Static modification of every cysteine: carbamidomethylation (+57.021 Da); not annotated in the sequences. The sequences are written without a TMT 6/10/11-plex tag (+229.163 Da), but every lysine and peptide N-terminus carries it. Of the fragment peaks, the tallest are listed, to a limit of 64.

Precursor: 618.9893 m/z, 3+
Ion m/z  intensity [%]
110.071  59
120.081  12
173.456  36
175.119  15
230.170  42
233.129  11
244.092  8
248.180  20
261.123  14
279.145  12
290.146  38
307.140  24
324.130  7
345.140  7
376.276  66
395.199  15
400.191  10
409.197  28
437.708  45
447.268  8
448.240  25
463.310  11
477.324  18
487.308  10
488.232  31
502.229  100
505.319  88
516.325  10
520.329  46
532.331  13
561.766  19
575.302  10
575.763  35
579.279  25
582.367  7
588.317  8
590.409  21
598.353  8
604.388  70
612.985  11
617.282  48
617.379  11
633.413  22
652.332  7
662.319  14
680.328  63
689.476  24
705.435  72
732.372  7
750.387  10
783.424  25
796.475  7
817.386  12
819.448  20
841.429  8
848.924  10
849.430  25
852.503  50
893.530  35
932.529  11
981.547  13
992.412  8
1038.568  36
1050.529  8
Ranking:
- W[Dioxidation]MTHGEFTVEK (prob. 90%)
Theoretical neutral mass: 1853.9388 Da
Mass error: +3.9 ppm
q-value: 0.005
From protein: A-kinase anchor protein 14 (AKAP14, Q86UN6)
Residues: 67-77
Peak assignments: 502.229 (b6²⁺), 505.319 (y2), 705.435 (y4), 604.388 (y3), 376.276 (y1), 680.328 (b3), 110.071 (imm H), 852.503 (y5), 617.282 (b8-H2O²⁺), 437.708 (b5²⁺), 230.170 (tag ion), 1038.568 (y7), 575.763 (b7²⁺), 409.197 (b4²⁺), 448.240 (b1), 579.279 (b2), 662.319 (b3-H2O), 981.547 (y6), 817.386 (b4), 120.081 (imm F), 612.985 (precursor-H2O³⁺), 487.308 (y2-H2O), 400.191 (b4-H2O²⁺), 588.317 (y8²⁺), 324.130 (int. HGE), 652.332 (a3)

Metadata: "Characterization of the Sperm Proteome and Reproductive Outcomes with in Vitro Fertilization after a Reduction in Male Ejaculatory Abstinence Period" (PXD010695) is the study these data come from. The sample was obtained from Homo sapiens. The sample: material: sperm from semen; clinical group: normal. Proteolysis was carried out with trypsin. Data were collected with HCD fragmentation on Orbitrap Fusion.